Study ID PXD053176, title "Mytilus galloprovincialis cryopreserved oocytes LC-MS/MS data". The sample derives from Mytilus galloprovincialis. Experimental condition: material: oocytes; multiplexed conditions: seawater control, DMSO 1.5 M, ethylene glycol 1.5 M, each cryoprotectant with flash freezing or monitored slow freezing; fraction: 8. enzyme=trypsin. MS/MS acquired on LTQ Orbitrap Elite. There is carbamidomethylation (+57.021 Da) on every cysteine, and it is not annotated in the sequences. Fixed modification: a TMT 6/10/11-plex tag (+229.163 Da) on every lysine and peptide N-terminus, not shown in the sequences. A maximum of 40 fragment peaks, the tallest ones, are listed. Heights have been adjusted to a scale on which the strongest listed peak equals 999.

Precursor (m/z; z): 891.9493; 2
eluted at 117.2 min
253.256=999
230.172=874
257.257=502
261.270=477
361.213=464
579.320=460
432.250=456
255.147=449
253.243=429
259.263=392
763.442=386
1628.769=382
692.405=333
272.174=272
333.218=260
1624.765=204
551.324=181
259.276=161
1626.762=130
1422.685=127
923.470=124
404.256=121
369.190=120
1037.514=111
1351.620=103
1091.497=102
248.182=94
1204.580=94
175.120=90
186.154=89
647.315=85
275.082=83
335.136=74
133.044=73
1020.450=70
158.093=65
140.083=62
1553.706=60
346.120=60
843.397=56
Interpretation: MAFLACNVSSSNPR
Confidence in the match: almost certain
Modifications: only the fixed ones
Elemental formula: C72[13C]4H124N21[15N]O23S2
Theoretical neutral mass: 1781.8756 Da
Precursor mass error: +4.8 ppm
Share of listed intensity explained: 57%
Source protein: DNA replication licensing factor MCM6 (MGAL_10B011533, A0A8B6CMK8)
Position in protein: 290-303
Organism: Mytilus galloprovincialis
Neutral mass: 1781.884 Da
Marked peaks:
253.256=999 = unknown
230.172=874 = tag ion
257.257=502 = unknown
261.270=477 = unknown
361.213=464 = b1
579.320=460 = b3
432.250=456 = b2
255.147=449 = y2-NH3
253.243=429 = unknown
259.263=392 = unknown
763.442=386 = b5
1628.769=382 = unknown
692.405=333 = b4
272.174=272 = y2
333.218=260 = a1
1624.765=204 = unknown
551.324=181 = a3
259.276=161 = unknown
1626.762=130 = unknown
1422.685=127 = y13
923.470=124 = b6
404.256=121 = a2
369.190=120 = y3-NH3
1037.514=111 = b7
1351.620=103 = unknown
1091.497=102 = y10
248.182=94 = unknown
1204.580=94 = y11
175.120=90 = y1
186.154=89 = unknown
647.315=85 = y6
275.082=83 = int(CN)
335.136=74 = unknown
133.044=73 = immonium C(cam)
1020.450=70 = y9
158.093=65 = y1-NH3
140.083=62 = unknown
1553.706=60 = unknown
346.120=60 = int(ACN)
843.397=56 = y8-NH3